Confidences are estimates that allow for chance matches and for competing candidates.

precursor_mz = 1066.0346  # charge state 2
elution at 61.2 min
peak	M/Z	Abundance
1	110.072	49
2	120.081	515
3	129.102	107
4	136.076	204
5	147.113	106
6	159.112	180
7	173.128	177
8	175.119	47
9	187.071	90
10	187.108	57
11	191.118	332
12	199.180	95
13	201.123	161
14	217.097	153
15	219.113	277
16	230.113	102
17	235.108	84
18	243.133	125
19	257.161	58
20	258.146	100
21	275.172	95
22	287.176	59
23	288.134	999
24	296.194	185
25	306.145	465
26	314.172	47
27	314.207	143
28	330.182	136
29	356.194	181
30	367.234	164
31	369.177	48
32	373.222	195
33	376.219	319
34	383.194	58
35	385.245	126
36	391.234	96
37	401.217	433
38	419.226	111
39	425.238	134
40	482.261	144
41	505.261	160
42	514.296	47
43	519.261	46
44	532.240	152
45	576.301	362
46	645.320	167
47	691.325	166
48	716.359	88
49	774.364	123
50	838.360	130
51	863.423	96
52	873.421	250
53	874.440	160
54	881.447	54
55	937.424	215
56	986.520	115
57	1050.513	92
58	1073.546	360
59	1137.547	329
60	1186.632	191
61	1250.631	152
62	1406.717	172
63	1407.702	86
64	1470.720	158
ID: AFSLIEGYISIVM[+15.9949]DAETQK [firm, 99%]
Modifications: oxidation on M13; Monoisotopic mass: 2130.0555 Da; Precursor error: -0.4 ppm; Organism: Homo sapiens; Measured neutral mass: 2130.055 Da
Interpreted peaks:
  288.134 b3-H2O+
  120.081 imm F
  306.145 b3+
  401.217 b4-H2O+
  576.301 y5+
  1073.546 y10-CH4SO+
  191.118 a2+
  1137.547 y10+
  376.219 y3+
  219.113 b2+
  937.424 y8+
  136.076 imm Y
  1186.632 y11-CH4SO+
  296.194 int SLI-H2O
  173.128 int SL-CO
  1406.717 y13-CH4SO+
  691.325 y6+
  201.123 int SL
  505.261 y4+
  1470.720 y13+
  217.097 int FS-H2O
  1250.631 y11+
  314.207 int SLI
  838.360 y7+
  243.133 int IE
  774.364 y7-CH4SO+
  986.520 y9-CH4SO+
  419.226 b4+
  129.102 y1-H2O+
  147.113 y1+
  230.113 int TQ
  258.146 y2-NH3+
  391.234 a4+
  863.423 b8-H2O+
  275.172 y2+
  1050.513 y9+
  187.071 int EG
  235.108 int FS
  257.161 y2-H2O+
  881.447 b8+

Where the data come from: Taxonomy: Homo sapiens. These are HCD spectra.